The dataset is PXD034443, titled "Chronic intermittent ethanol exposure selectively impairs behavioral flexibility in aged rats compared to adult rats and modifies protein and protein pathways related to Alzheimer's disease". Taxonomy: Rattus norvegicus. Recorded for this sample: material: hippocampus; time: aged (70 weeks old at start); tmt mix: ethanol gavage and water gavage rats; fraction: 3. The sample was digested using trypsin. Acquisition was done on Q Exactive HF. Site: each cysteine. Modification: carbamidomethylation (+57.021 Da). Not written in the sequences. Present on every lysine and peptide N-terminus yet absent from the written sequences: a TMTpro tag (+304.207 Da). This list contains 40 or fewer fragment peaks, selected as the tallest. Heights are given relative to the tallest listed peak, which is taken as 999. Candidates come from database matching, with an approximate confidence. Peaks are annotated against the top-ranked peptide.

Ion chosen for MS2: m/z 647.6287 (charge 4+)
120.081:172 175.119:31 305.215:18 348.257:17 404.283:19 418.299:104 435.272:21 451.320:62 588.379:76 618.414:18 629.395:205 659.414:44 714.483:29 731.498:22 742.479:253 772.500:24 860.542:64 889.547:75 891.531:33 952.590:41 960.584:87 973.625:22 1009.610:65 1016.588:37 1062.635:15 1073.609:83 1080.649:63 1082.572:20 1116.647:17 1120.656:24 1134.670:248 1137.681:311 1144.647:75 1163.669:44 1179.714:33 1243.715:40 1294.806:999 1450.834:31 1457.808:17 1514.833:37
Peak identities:
y1 451.32
y2 588.38
y3 659.41
y4 772.50
y6 1016.59
y7 1073.61
y8 1144.65
y9 1243.72
y11 1457.81
y12 1514.83
b1 418.30
b3 629.40
b4 742.48
b5 889.55
b6 960.58
y6-CH4SO 952.59
y7-CH4SO 1009.61
y8-CH4SO 1080.65
y9-CH4SO 1179.71
y12-CH4SO 1450.83
a4 714.48
immonium F 120.08
whole tag 305.22
Suggested sequence: IPNIFAIGDVVAGPM[Oxidation]LAHK
Match confidence: 0.99
Formula: C107[13C]14H197N25[15N]4O30S
Matched intensity: 46%
Backbone bonds with an ion: 15 of 18
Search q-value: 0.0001
Protein: Dihydrolipoyl dehydrogenase, mitochondrial (Dld, Q6P6R2)
Probable co-eluting peptide: VTILELFR [z=2] - y1 175.12, y3 435.27, b3 618.41, b4 731.50, b5 860.54, y7 891.53, b6 973.63